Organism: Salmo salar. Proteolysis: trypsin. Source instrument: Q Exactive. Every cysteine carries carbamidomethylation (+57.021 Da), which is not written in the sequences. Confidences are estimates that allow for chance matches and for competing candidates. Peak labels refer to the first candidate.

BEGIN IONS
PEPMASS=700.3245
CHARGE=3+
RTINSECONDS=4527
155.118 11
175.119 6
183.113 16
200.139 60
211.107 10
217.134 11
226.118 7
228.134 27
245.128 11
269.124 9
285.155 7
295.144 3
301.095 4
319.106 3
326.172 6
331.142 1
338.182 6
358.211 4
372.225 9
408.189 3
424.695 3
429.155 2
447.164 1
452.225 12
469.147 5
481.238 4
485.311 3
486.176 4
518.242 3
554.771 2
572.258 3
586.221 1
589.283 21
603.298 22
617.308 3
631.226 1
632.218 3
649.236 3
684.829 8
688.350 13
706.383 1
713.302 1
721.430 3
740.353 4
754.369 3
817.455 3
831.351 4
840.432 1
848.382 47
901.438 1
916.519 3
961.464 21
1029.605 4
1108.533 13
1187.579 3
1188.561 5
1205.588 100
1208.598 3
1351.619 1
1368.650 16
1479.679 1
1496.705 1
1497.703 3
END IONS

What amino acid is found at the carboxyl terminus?
Residue: arginine (R).

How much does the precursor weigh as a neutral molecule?
Taking the proton mass 1.00728 off the m/z and then multiplying by 3 gives 2097.952 Da.

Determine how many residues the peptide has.
Number of residues: 17.

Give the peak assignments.
175.12 [y1] | 338.18 [y2] | 452.23 [y3] | 589.28 [y4] | 295.14 [y4^2+] | 688.35 [y5] | 848.38 [y6] | 424.70 [y6^2+] | 961.46 [y7] | 481.24 [y7^2+] | 1108.53 [y8] | 554.77 [y8^2+] | 1205.59 [y9] | 603.30 [y9^2+] | 1368.65 [y10] | 684.83 [y10^2+] | 1496.71 [y11] | 228.13 [b2] | 285.16 [b3] | 572.26 [y4-NH3] | 831.35 [y6-NH3] | 1188.56 [y9-NH3] | 1351.62 [y10-NH3] | 1479.68 [y11-NH3] | 211.11 [b2-NH3] | 713.30 [b7-H2O] | 200.14 [a2] | 217.13 [int. PF-CO] | 245.13 [int. PF] | 301.10 [int. CGT-H2O] | 319.11 [int. CGT] | 331.14 [int. LGC] | 358.21 [int. PFI] | 408.19 [int. YPF] | 447.16 [int. CGTQ] | 518.24 [int. PFIC] | 617.31 [int. PFICV] | 754.37 [int. PFICVH]

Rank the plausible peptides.
NLGCGTQYPFICVHNYR, 99%

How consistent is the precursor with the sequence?
The m/z should be 700.3244 in theory, so the error is +0.2 ppm.